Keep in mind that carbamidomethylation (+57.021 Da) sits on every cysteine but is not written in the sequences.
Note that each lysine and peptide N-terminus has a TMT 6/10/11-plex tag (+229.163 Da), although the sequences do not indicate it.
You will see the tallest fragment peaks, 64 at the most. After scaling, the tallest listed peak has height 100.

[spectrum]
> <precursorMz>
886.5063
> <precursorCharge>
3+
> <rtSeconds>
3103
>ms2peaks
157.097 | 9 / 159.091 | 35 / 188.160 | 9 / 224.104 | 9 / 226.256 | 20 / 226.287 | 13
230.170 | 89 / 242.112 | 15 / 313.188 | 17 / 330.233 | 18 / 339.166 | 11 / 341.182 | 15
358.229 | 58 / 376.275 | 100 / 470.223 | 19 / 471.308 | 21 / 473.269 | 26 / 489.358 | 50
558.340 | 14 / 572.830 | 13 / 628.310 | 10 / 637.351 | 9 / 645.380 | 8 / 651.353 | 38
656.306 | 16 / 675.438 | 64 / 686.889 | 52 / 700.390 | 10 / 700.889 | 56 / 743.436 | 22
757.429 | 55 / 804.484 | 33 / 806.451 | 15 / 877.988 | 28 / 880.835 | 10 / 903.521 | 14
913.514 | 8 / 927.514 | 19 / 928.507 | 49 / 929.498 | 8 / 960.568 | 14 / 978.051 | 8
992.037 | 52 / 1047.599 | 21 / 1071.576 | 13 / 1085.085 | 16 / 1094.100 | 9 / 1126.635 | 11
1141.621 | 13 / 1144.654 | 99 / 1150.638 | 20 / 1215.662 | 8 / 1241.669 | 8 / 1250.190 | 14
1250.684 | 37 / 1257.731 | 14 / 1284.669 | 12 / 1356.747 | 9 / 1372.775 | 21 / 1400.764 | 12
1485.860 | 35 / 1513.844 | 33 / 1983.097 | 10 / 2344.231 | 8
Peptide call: QLSSSGRPTASVIPSGVEWIK (high, 99%)
Mods: only the fixed ones
Formula: C113[13C]8H199N29[15N]2O35
Calculated mass: 2656.4954 Da
Precursor error: +0.6 ppm
Bonds covered: 15 of 20
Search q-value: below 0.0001
Protein: Sulfide:quinone oxidoreductase, mitochondrial (SQOR, Q9Y6N5)
Location: 95-115
Species: Homo sapiens
Order not shown by the fragments: S5-R7, P8-S11
Explained peaks: 376.275: y1, 1144.654: y8, 230.170: intact tag, 675.438: y3, 358.229: b1, 700.889: b12^2, 757.429: b13^2, 992.037: b18^2, 489.358: y2, 928.507: b7-NH3, 651.353: b11^2, 159.091: W immonium, 1485.860: a13, 804.484: y4, 1513.844: b13, 877.988: b16^2, 473.269: b7^2, 1372.775: a12, 471.308: b2, 1047.599: y7, 1150.638: y20^2, 470.223: internal PSGVE, 927.514: b17^2, 330.233: a1, 656.306: internal PSGVEW, 1085.085: b19^2, 242.112: internal PSG, 341.182: internal PSGV, 1257.731: y9, 558.340: b3, 960.568: y6, 572.830: y8^2, 1141.621: b20^2, 1284.669: b11-NH3, 1400.764: b12, 1126.635: y8-H2O, 880.835: prec-NH3^3, 1094.100: y19^2, 157.097: internal GV, 224.104: internal PSG-H2O, 645.380: b4

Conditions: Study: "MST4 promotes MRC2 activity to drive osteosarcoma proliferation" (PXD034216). Biological source: Homo sapiens. Experimental condition: strain: SaOS-2; material: osteosarcoma cells; tmt mix: MST4 overexpression and empty vector control, three replicates each. Digestion: trypsin. MS2 spectra: HCD, acquired on Orbitrap Fusion.